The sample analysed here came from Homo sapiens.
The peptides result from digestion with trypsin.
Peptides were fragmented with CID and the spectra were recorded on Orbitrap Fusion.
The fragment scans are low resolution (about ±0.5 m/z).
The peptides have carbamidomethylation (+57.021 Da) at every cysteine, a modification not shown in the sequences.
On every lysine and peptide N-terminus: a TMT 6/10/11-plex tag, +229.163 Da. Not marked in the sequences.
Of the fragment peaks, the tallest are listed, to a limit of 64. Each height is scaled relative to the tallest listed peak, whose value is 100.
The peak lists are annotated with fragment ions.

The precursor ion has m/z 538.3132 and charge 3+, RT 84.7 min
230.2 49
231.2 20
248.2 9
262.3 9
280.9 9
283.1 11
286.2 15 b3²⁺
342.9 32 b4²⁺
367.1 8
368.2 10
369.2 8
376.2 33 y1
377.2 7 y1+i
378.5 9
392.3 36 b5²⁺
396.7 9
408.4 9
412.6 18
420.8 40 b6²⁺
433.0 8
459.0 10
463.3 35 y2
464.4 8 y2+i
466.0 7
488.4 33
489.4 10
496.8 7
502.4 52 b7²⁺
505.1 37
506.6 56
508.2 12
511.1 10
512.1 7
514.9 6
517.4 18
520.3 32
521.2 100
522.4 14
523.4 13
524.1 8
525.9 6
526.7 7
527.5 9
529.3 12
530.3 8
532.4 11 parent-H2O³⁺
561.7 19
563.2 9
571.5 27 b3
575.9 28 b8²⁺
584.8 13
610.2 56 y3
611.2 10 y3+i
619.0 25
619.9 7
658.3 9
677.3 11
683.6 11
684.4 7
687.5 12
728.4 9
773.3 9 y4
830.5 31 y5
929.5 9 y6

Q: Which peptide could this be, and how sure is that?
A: GFHIVGYFSK [99%]

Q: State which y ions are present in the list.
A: y1, y2, y3, y4, y5 and y6.

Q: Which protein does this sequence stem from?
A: Histone acetyltransferase KAT5 (KAT5, Q92993), residues 348 to 357.

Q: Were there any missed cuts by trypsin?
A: No, none.